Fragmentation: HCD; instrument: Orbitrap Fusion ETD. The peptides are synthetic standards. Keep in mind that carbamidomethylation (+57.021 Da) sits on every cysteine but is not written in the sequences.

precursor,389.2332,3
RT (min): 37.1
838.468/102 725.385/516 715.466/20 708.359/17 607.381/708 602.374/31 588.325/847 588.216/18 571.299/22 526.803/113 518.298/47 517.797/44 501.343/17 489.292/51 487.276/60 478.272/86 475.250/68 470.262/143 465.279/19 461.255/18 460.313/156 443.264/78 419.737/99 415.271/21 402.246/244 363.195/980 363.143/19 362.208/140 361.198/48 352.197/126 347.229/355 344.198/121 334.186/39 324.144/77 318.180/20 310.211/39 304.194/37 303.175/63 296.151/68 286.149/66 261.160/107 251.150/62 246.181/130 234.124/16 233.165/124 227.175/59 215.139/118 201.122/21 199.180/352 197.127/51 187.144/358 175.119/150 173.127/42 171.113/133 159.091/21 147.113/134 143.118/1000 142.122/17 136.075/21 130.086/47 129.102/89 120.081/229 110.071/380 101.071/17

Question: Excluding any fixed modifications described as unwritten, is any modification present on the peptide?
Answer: None.

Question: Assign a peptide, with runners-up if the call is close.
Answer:
1. LLTIHWVQR, probability 0.99

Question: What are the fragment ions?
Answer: 363.195 = y5++ | 588.325 = y4 | 725.385 = y5 | 110.071 = immonium H | 187.144 = internal LT-CO | 199.180 = a2 | 402.246 = y3 | 175.119 = y1 | 470.262 = y7++ | 352.197 = internal TIH | 215.139 = internal LT | 526.803 = y8++ | 838.468 = y6 | 419.737 = y6++ | 324.144 = internal HW | 296.151 = internal HW-CO | 286.149 = y2-NH3 | 303.175 = y2 | 251.150 = internal IH | 227.175 = b2 | 197.127 = internal LT-H2O | 518.298 = y8-H2O++ isotope | 517.797 = y8-H2O++ | 334.186 = internal TIH-H2O | 310.211 = b3-H2O | 571.299 = y4-NH3 | 159.091 = immonium W | 465.279 = internal LTIH | 461.255 = y7-H2O++ | 708.359 = y5-NH3 | 101.071 = immonium Q